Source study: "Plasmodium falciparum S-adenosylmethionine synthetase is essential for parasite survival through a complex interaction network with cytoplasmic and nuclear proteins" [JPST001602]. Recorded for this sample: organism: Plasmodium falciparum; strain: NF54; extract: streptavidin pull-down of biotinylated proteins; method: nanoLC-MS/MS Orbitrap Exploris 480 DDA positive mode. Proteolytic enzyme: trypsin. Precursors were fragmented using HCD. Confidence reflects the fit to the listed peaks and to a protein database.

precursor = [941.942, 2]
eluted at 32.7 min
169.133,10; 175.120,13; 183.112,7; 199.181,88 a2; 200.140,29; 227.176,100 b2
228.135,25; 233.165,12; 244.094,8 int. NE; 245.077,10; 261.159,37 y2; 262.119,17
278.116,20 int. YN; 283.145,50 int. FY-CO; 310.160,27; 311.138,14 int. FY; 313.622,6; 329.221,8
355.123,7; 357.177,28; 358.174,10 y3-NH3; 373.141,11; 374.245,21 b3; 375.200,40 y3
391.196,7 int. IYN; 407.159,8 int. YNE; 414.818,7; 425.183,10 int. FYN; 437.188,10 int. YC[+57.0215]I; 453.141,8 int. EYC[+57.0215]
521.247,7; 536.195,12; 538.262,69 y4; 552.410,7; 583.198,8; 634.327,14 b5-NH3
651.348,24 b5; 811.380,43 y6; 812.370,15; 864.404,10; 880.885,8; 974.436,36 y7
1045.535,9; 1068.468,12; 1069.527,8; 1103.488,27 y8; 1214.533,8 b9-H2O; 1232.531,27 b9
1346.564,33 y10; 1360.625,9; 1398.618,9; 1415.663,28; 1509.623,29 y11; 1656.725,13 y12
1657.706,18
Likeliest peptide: ILFYNEEYC[+57.0215]IYNNK 99%
Modified residues: carbamidomethylation on C9
Molecular formula: C87H123N19O26S
Calculated monoisotopic mass: 1881.8607 Da
Share of listed intensity explained: 67%
Measured neutral mass: 1881.869 Da
Order not fixed by the main ion series: N13-K14